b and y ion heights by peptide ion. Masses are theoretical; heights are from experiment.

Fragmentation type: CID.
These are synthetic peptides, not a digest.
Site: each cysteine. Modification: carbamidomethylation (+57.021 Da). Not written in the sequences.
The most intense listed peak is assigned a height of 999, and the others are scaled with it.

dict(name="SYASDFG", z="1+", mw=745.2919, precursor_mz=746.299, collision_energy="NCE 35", peaks={671.267: (999, "b6"), 659.267: (20, "y6"), 524.199: (430, "b5"), 496.204: (160, "y5"), 425.167: (80, "y4"), 409.172: (60, "b4"), 338.135: (10, "y3"), 322.140: (60, "b3"), 251.103: (40, "b2"), 223.108: (50, "y2")})

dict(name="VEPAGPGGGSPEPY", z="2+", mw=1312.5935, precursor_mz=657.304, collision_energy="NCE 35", peaks={1085.490: (30, "y12"), 1035.474: (999, "b12"), 917.400: (430, "y10"), 906.432: (20, "b11"), 860.378: (330, "y9"), 809.379: (390, "b10"), 763.326: (40, "y8"), 722.347: (200, "b9"), 706.304: (200, "y7"), 665.325: (200, "b8"), 649.283: (240, "y6"), 608.304: (220, "b7"), 592.261: (220, "y5"), 551.282: (50, "b6"), 505.229: (290, "y4"), 454.230: (200, "b5"), 408.177: (20, "y3"), 397.208: (140, "b4"), 326.171: (20, "b3"), 279.134: (579, "y2"), 229.118: (30, "b2")})

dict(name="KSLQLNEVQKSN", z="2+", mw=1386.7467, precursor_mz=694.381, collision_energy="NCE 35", peaks={1259.659: (171, "y11"), 1172.627: (53, "y10"), 1168.668: (105, "b10"), 1059.543: (66, "y9"), 1040.573: (631, "b9"), 931.484: (105, "y8"), 912.515: (421, "b8"), 818.400: (118, "y7"), 813.446: (197, "b7"), 704.357: (13, "y6"), 630.333: (171, "y11++"), 628.354: (999, "b11++"), 586.817: (66, "y10++"), 584.838: (131, "b10++"), 575.315: (92, "y5"), 570.361: (66, "b5"), 520.790: (66, "b9++"), 476.246: (131, "y4"), 457.277: (39, "b4"), 348.188: (145, "y3"), 342.706: (13, "b6++"), 216.134: (13, "b2")})

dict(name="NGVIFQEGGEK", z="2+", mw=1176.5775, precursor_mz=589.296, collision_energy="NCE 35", peaks={1031.479: (20, "b10"), 1006.520: (20, "y9"), 907.452: (999, "y8"), 845.415: (10, "b8"), 794.368: (589, "y7"), 788.394: (30, "b7"), 659.351: (10, "b6"), 647.299: (120, "y6"), 532.275: (50, "y10++"), 531.293: (50, "b5"), 519.241: (40, "y5"), 503.764: (40, "y9++"), 454.230: (30, "y8++"), 390.198: (40, "y4"), 384.224: (150, "b4"), 333.177: (10, "y3"), 271.140: (509, "b3"), 172.072: (20, "b2")})

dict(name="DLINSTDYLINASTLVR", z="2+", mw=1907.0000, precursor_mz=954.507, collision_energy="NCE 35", peaks={1733.896: (130, "b16"), 1634.827: (60, "b15"), 1566.812: (130, "y14"), 1521.743: (60, "b14"), 1452.769: (130, "y13"), 1420.695: (190, "b13"), 1365.737: (220, "y12"), 1333.663: (370, "b12"), 1264.690: (250, "y11"), 1262.626: (90, "b11"), 1149.663: (390, "y10"), 1148.583: (370, "b10"), 1035.499: (310, "b9"), 986.599: (330, "y9"), 922.415: (170, "b8"), 896.994: (20, "y16++"), 873.515: (629, "y8"), 840.452: (110, "y15++"), 783.910: (60, "y14++"), 760.431: (999, "y7"), 759.352: (90, "b7"), 726.888: (20, "y13++"), 683.372: (20, "y12++"), 646.388: (180, "y6"), 644.325: (40, "b6"), 575.351: (470, "y5"), 543.277: (50, "b5"), 488.319: (210, "y4"), 456.245: (50, "b4"), 387.271: (80, "y3"), 342.202: (50, "b3"), 274.187: (10, "y2")})

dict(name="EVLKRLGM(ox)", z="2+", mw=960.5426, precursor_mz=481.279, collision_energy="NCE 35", peaks={733.439: (555, "y6"), 620.355: (555, "y5"), 492.260: (444, "y4"), 416.757: (555, "y7++"), 398.756: (222, "b7++"), 367.223: (999, "y6++"), 336.159: (111, "y3"), 229.118: (222, "b2")})

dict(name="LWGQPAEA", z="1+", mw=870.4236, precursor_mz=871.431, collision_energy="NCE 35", peaks={782.383: (999, "b7"), 758.347: (50, "y7"), 653.341: (210, "b6"), 582.303: (40, "b5"), 572.267: (130, "y6"), 515.246: (60, "y5"), 485.251: (440, "b4"), 387.187: (829, "y4"), 357.192: (10, "b3"), 300.171: (180, "b2")})

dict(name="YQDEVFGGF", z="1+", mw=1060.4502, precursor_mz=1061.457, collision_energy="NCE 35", peaks={898.394: (20, "y8"), 896.378: (999, "b8"), 839.357: (360, "b7"), 782.336: (579, "b6"), 770.336: (150, "y7"), 655.309: (70, "y6"), 635.267: (679, "b5"), 536.199: (160, "b4"), 526.266: (140, "y5"), 427.198: (260, "y4"), 407.156: (130, "b3")})

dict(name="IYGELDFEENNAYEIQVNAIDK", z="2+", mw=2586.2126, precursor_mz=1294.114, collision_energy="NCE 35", peaks={1928.855: (150, "b16"), 1896.897: (280, "y16"), 1800.796: (549, "b15"), 1749.829: (410, "y15"), 1687.712: (260, "b14"), 1620.786: (539, "y14"), 1558.670: (160, "b13"), 1491.744: (460, "y13"), 1395.606: (340, "b12"), 1377.701: (460, "y12"), 1324.569: (100, "b11"), 1263.658: (569, "y11"), 1237.572: (70, "y21++"), 1210.526: (170, "b10"), 1192.621: (979, "y10"), 1156.040: (270, "y20++"), 1127.529: (10, "y19++"), 1096.483: (160, "b9"), 1063.008: (50, "y18++"), 1029.557: (999, "y9"), 967.441: (170, "b8"), 948.952: (30, "y16++"), 900.515: (579, "y8"), 875.418: (20, "y15++"), 838.398: (80, "b7"), 810.897: (20, "y14++"), 787.431: (899, "y7"), 691.330: (110, "b6"), 689.354: (10, "y12++"), 659.372: (440, "y6"), 632.333: (20, "y11++"), 576.303: (60, "b5"), 560.304: (410, "y5"), 463.219: (80, "b4"), 446.261: (110, "y4"), 375.224: (30, "y3")})

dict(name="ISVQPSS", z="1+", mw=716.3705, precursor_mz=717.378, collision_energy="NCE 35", peaks={612.335: (150, "b6"), 604.294: (40, "y6"), 525.303: (50, "b5"), 517.262: (50, "y5"), 428.250: (999, "b4"), 418.193: (120, "y4"), 300.192: (70, "b3"), 290.135: (350, "y3")})

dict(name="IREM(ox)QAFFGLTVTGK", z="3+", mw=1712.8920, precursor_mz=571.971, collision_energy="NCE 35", peaks={1096.524: (20, "b9"), 1040.578: (20, "y10"), 969.540: (220, "y9"), 892.435: (200, "b7"), 822.472: (649, "y8"), 800.911: (10, "y14++"), 784.401: (30, "b14++"), 755.890: (170, "b13++"), 745.366: (170, "b6"), 705.366: (100, "b12++"), 675.404: (869, "y7"), 674.329: (40, "b5"), 658.339: (30, "y12++"), 655.832: (310, "b11++"), 618.382: (190, "y6"), 605.308: (210, "b10++"), 584.822: (10, "y11++"), 548.766: (320, "b9++"), 546.270: (50, "b4"), 520.255: (999, "b8++"), 505.298: (290, "y5"), 485.274: (180, "y9++"), 446.721: (509, "b7++"), 411.740: (280, "y8++"), 404.250: (200, "y4"), 373.187: (290, "b6++"), 338.205: (20, "y7++"), 337.668: (20, "b5++"), 309.695: (10, "y6++"), 305.182: (90, "y3"), 270.192: (20, "b2"), 253.153: (10, "y5++"), 204.134: (30, "y2")})

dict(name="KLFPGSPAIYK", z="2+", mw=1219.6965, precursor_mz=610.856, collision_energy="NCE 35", peaks={1092.609: (230, "y10"), 1074.598: (70, "b10"), 979.525: (440, "y9"), 911.535: (140, "b9"), 832.456: (999, "y8"), 798.451: (30, "b8"), 735.404: (80, "y7"), 678.382: (20, "y6"), 630.361: (20, "b6"), 591.350: (40, "y5"), 490.266: (170, "y9++"), 423.260: (10, "y3"), 416.732: (130, "y8++"), 389.255: (200, "b3"), 310.176: (70, "y2"), 242.186: (60, "b2")})